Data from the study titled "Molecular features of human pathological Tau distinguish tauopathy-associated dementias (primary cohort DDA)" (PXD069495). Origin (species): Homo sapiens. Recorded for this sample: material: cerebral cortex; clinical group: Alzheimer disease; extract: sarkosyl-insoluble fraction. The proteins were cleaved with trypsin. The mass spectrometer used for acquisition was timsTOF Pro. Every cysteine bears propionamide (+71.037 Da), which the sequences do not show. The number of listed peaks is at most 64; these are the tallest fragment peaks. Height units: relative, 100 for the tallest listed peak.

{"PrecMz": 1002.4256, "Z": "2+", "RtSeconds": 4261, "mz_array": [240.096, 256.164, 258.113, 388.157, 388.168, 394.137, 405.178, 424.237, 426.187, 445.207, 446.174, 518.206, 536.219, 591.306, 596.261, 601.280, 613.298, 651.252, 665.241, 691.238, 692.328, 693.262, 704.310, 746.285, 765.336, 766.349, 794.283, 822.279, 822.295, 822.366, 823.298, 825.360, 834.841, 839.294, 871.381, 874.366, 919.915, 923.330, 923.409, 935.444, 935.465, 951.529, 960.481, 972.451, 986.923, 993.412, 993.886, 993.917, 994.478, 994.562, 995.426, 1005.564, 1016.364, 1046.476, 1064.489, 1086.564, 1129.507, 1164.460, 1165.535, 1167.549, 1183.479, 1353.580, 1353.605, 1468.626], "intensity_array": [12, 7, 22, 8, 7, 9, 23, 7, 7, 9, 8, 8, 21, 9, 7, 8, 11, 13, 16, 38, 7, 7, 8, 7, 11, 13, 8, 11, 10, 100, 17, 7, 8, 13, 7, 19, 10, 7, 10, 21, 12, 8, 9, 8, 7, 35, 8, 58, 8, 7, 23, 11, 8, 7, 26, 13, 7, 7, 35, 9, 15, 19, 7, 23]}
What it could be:
1) QEFMDGMTELGCDSIEK | near certain
Chemical formula: C82H130N20O32S3; Calculated mass: 2002.8322 Da; Precursor mass error: +2.2 ppm; Cleavages seen: 10 of 16; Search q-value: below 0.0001; Protein: DCN1-like protein 1 (DCUN1D1, Q96GG9); Protein positions: 120-136; Order not fixed by the main ion series: Q1-E2, G6-M7, D13-K17
Marked peaks:
822.37	y7
993.92	precursor-NH3++
691.24	b6-NH3
993.41	precursor-H2O++
1165.54	y10
1064.49	y9
405.18	b3
1468.63	y13
258.11	b2
536.22	b4
935.44	y8
651.25	b5
839.29	b7
240.10	b2-H2O
765.34	y6
822.28	b7-NH3
591.31	y5
388.16	b3-NH3
518.21	b4-H2O
1164.46	b10-H2O
1353.61	y12
923.33	b8-NH3
1046.48	y9-H2O